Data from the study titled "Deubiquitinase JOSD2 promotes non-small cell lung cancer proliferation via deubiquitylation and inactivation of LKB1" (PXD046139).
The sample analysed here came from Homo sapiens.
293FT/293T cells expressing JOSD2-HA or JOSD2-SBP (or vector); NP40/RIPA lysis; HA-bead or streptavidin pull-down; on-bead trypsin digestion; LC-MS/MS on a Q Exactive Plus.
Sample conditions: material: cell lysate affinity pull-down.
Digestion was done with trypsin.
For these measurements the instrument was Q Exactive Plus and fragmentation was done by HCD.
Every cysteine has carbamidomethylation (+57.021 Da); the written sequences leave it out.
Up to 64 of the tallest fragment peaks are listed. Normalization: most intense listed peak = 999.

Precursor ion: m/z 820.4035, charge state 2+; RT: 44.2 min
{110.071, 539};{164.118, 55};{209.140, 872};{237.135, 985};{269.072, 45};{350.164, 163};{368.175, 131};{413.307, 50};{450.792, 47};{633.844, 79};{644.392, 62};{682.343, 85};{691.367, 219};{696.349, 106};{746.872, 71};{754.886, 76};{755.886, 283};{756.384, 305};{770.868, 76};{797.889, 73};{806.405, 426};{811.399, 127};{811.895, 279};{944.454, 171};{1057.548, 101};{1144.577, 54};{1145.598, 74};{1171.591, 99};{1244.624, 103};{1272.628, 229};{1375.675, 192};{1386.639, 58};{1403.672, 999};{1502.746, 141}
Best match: not identified
Measured neutral mass: 1638.792 Da